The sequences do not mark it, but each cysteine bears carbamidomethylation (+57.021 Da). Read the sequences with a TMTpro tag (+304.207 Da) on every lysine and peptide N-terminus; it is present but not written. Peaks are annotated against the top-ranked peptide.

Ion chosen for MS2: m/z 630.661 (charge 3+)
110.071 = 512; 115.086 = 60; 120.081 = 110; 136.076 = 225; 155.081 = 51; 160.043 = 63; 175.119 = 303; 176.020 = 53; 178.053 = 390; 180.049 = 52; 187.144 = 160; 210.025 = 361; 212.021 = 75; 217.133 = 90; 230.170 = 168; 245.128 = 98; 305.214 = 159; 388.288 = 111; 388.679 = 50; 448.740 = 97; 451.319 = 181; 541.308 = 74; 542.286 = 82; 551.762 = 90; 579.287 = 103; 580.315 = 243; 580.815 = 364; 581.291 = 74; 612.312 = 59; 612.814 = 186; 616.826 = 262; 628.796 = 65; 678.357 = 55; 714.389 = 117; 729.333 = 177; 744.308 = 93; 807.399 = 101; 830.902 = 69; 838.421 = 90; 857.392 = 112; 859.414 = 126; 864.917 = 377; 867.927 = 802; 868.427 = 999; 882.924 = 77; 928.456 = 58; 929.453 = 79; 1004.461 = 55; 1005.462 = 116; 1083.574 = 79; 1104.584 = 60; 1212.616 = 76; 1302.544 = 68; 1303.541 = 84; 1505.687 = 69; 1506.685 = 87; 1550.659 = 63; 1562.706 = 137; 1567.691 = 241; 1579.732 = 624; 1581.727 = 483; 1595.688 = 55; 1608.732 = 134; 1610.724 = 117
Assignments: 451.319 -> y1 +K | 1083.574 -> y6 | 542.286 -> y6 2+ | 1212.616 -> y7 +E | 579.287 -> b2 +CN | 678.357 -> b3 +V | 807.399 -> b4 +E | 305.214 -> whole tag
Best match: CNVEGQCMRK 0.90
Mods: only the fixed ones; Monoisotopic mass: 1888.9567 Da; Intensity explained: 8%; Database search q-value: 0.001; Protein match: Cadherin-16 (Cdh16, O88338); Precursor neutral mass: 1888.961 Da

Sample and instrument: Species listed for the study: Acyrthosiphon pisum and Mus musculus. The proteins were cleaved with trypsin. Precursor fragmentation: HCD.